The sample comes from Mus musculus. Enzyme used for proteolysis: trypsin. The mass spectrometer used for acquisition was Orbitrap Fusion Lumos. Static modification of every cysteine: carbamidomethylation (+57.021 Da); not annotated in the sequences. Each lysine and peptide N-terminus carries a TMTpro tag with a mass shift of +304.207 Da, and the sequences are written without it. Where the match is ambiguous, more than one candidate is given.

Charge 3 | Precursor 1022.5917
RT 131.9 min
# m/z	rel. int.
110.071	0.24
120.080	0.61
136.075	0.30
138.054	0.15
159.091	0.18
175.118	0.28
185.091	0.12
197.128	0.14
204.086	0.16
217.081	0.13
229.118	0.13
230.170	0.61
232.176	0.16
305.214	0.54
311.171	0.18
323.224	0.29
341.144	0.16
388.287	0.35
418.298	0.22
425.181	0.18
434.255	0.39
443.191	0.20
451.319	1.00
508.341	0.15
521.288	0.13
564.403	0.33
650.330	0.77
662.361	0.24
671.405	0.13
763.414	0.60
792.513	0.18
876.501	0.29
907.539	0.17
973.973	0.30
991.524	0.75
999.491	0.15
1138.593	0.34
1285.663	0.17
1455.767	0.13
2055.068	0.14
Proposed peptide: ESEIIDFFLGASLKDEVLK (confidence 0.99)
Formula: C123[13C]21H232N24[15N]6O41; Calculated monoisotopic mass: 3064.7518 Da; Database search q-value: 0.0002; From protein: Small ribosomal subunit protein uS5 (Rps2, P25444); Protein positions: 90-108; Organism: Mus musculus; Measured neutral mass: 3064.753 Da
Ions assigned: 451.319: y1+ +K, 564.403: y2+ +L, 792.513: y4+ +EV, 907.539: y5+ +D, 434.255: b1+ +E, 521.288: b2+ +S, 650.330: b3+ +E, 763.414: b4+ +I, 876.501: b5+ +I, 991.524: b6+ +D, 1138.593: b7+ +F, 1285.663: b8+ +F, 1455.767: b10+ +LG, 217.081: internal SE, 229.118: internal ID, 120.080: immonium F, 305.214: tag ion